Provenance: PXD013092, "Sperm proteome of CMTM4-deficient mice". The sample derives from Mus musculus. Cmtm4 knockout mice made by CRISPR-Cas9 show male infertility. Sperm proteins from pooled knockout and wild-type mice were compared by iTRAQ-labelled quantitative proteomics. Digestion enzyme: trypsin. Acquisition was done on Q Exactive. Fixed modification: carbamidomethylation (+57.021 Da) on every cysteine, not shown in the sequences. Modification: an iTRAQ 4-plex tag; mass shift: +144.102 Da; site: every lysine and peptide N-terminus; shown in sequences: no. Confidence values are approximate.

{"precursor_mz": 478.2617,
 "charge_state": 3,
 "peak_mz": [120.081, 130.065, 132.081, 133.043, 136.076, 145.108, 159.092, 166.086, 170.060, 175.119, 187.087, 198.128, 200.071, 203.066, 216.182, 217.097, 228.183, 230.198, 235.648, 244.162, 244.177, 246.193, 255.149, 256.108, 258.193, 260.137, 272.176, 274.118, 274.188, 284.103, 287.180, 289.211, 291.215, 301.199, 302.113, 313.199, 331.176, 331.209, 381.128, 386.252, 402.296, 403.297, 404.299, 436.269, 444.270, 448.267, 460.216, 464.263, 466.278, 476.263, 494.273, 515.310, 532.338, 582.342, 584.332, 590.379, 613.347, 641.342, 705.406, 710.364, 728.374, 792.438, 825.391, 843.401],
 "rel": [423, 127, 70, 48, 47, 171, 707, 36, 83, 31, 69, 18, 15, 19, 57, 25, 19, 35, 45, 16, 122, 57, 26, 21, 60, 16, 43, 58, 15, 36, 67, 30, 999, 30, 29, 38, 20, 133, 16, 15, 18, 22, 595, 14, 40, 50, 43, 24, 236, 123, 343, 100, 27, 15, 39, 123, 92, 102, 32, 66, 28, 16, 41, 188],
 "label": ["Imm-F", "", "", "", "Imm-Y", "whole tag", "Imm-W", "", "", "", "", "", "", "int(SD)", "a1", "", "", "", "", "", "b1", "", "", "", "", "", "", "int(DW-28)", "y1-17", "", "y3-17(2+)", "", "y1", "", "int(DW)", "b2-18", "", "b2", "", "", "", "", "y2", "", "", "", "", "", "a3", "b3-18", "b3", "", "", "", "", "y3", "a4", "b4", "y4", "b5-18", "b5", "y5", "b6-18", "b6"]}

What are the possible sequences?
VSYFSDWIK
Chance of being right: 0.99

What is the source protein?
Inactive serine protease 39 (Prss39, O70169), residues 300 to 308.

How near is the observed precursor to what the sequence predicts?
Calculated m/z 478.2620 implies an error of -0.6 ppm.

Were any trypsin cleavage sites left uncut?
No missed sites.